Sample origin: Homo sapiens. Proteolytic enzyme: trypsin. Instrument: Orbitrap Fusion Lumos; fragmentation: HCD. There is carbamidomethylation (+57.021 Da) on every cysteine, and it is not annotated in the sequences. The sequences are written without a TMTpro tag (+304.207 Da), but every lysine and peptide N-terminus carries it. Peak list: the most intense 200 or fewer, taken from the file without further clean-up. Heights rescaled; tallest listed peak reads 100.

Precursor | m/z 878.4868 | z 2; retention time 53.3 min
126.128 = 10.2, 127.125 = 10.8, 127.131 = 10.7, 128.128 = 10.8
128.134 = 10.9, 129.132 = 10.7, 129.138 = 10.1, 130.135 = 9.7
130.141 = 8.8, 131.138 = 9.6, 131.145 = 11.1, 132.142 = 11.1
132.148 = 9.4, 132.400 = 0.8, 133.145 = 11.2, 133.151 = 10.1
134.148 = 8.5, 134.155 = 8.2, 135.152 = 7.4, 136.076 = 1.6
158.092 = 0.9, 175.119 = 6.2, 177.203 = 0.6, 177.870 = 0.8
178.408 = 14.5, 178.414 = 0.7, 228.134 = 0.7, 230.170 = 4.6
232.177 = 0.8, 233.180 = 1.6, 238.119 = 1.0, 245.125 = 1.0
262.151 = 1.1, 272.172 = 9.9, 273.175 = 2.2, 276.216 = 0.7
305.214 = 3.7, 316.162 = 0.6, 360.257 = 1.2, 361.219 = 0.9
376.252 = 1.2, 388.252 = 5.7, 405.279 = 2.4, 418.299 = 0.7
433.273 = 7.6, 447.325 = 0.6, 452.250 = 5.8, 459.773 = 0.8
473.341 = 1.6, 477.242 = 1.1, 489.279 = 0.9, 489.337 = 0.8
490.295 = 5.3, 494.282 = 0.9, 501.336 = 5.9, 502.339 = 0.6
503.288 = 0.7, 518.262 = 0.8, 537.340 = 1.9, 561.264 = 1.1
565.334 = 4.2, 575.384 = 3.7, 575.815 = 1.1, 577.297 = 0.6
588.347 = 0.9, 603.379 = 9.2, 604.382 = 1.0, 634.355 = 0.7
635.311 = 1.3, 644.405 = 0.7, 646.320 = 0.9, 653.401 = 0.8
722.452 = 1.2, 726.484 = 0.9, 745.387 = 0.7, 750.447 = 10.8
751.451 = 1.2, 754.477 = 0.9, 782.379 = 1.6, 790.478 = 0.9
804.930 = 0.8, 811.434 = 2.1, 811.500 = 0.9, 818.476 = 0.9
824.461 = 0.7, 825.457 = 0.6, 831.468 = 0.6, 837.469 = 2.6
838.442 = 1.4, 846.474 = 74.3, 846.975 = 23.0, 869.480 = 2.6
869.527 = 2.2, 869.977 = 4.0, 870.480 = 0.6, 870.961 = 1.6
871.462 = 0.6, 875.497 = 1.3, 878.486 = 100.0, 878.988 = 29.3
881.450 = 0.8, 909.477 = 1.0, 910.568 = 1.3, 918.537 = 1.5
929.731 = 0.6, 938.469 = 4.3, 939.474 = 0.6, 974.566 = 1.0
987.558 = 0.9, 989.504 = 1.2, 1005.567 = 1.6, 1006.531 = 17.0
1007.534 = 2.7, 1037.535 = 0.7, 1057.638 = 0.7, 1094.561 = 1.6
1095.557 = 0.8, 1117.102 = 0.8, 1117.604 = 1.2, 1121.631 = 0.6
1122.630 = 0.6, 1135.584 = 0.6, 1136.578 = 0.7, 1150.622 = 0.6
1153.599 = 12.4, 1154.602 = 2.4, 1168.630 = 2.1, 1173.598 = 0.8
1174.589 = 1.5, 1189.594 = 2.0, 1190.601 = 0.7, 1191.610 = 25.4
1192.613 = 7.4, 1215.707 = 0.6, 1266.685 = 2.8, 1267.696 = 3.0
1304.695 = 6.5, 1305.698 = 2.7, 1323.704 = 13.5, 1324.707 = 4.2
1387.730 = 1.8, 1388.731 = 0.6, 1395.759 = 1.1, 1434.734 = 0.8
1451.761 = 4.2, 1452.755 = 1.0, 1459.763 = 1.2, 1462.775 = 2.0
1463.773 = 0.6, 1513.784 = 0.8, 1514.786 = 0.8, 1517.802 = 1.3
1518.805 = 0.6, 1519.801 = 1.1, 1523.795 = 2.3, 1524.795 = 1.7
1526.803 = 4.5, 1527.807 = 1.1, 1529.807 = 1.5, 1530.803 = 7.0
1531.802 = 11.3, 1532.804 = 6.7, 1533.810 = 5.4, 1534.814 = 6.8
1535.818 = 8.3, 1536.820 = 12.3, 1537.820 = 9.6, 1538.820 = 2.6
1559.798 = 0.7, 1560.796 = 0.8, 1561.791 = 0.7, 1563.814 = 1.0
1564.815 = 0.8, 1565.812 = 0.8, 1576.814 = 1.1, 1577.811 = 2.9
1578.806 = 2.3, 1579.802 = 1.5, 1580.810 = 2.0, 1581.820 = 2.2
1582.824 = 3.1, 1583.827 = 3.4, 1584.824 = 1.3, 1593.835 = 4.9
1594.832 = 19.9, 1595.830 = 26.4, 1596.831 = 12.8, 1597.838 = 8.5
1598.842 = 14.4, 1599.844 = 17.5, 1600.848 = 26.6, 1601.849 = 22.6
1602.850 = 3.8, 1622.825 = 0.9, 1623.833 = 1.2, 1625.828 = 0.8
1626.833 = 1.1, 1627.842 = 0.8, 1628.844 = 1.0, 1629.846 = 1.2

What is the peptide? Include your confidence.
QGIFPASYVQVSR
Assignment confidence: 99%
Runners-up: none close

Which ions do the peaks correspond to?
126.128 → reporter ion
127.125 → reporter ion
127.131 → reporter ion
128.128 → reporter ion
128.134 → reporter ion
129.132 → reporter ion
129.138 → reporter ion
130.135 → reporter ion
130.141 → reporter ion
131.138 → reporter ion
131.145 → reporter ion
132.142 → reporter ion
132.148 → reporter ion
133.145 → reporter ion
133.151 → reporter ion
134.148 → reporter ion
134.155 → reporter ion
135.152 → reporter ion
136.076 → imm Y
158.092 → y1-NH3
175.119 → y1
245.125 → y2-NH3
262.151 → y2
305.214 → intact tag
361.219 → y3
405.279 → a1
433.273 → b1
489.279 → y4
490.295 → b2
518.262 → internal PASYV
575.384 → a3
588.347 → y5
603.379 → b3
604.382 → b3 isotope
646.320 → internal PASYVQ
722.452 → a4
750.447 → b4
751.451 → b4 isotope
838.442 → y7
869.480 → prec-H2O++
869.977 → prec-NH3++
870.480 → prec-NH3++ isotope
878.486 → prec++
878.988 → prec++ isotope
909.477 → y8
918.537 → b6
987.558 → b7-H2O
989.504 → y9-NH3
1005.567 → b7
1006.531 → y9
1007.534 → y9 isotope
1135.584 → y10-H2O
1136.578 → y10-NH3
1150.622 → b8-H2O
1153.599 → y10
1154.602 → y10 isotope
1168.630 → b8
1266.685 → y11
1267.696 → b9
1323.704 → y12
1324.707 → y12 isotope
1395.759 → b10

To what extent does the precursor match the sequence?
We calculate m/z 878.4893, so the error is -2.8 ppm.

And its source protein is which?
Vinexin (SORBS3, O60504), residues 502 to 514.

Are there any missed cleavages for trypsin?
Zero missed sites.

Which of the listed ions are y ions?
y1, y2, y3, y4, y5, y7, y8, y9, y10, y11 and y12.